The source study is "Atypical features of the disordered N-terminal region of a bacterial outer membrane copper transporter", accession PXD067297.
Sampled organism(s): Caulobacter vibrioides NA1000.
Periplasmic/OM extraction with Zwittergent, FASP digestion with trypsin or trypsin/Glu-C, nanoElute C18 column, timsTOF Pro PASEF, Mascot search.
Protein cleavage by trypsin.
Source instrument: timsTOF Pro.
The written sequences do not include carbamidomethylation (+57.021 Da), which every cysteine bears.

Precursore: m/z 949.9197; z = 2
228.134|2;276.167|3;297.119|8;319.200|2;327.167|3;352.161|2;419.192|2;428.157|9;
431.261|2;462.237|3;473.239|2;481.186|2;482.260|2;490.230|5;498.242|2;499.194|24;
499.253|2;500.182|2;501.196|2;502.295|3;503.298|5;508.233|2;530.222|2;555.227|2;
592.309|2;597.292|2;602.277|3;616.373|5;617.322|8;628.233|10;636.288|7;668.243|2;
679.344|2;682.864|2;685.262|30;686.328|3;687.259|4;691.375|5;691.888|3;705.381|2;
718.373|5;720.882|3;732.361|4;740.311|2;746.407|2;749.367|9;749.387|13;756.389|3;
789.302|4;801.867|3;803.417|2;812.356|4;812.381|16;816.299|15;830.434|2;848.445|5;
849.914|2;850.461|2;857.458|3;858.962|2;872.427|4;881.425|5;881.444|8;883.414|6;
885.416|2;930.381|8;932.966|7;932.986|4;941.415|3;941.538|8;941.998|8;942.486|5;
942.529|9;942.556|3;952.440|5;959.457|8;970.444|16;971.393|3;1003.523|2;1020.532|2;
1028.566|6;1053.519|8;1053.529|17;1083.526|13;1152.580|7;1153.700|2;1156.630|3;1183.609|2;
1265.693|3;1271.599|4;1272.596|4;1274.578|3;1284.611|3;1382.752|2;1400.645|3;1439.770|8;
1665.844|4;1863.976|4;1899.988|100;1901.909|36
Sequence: [-17.0265]-QGQMAEGMLSAGGTDYTAK
Probability correct: 99%
Not ruled out: none in contention
PTMs: cyclisation to pyroglutamate on the N-terminus
Elemental formula: C78H123N21O30S2
Precursor mass error: +3.3 ppm
Matched intensity: 29%
Cleavages seen: 12 of 18
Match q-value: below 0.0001
Measured neutral mass: 1897.825 Da
Marked peaks: b3 297.119 | y3 319.200 | b4 428.157 | b5-18 481.186 | y4 482.260 | b5 499.194 | y5 597.292 | b6 628.233 | y13^2 636.288 | b7-17 668.243 | b7 685.262 | y16^2 801.867 | y8 812.381 | b8 816.299 | y9 883.414 | precursor-17^2 941.415 | y10-18 952.440 | y10 970.444 | y11 1083.526 | y13 1271.599 | y13 iso1 1272.596 | y14 1400.645
Apparently also in the isolation window: VSFGAGPQQSPDIIQVTR, charge 2, m/z 950.50; its peaks: y2 276.167 | b5 462.237 | y5 616.373 | b9 872.427 | y8 941.538 | b10 959.457 | y9 1028.566 | y10 1156.630 | b13 1284.611